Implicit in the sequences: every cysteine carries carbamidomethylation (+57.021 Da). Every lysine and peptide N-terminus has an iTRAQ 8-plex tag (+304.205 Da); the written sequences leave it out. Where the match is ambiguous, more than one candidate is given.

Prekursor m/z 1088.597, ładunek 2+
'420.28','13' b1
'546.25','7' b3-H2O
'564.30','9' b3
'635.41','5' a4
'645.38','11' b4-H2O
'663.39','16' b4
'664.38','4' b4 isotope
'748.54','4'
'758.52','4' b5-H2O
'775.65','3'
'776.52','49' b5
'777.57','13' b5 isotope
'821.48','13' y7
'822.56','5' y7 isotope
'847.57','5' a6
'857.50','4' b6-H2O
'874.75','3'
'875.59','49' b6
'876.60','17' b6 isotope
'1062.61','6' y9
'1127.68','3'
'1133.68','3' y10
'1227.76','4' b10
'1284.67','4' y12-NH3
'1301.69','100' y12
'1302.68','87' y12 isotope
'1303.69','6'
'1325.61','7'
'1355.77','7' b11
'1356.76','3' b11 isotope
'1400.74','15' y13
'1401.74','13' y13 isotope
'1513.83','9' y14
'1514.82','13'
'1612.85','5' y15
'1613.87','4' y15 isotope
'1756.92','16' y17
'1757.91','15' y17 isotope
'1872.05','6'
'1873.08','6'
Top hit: DGSVLVPAALQPYLGTDR
Assignment confidence: 0.99
Could also be: nothing close
Chemical formula: C90[13C]7H158N25[15N]O30
Calculated monoisotopic mass: 2175.1842 Da
Bonds covered: 9 of 17
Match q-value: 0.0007
Residues the ladder does not order: G2-S3, P7-A8, P12-R18

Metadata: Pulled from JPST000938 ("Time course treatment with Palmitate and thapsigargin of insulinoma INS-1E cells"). Species: Rattus rattus. The sample: material: INS-1E insulinoma cells; strain: INS-1E. Peptides were produced with trypsin as the protease. The mass spectrometer used was LTQ Orbitrap Velos, with CID as the fragmentation method. Fragments were measured at unit resolution, so match them within 0.5 m/z.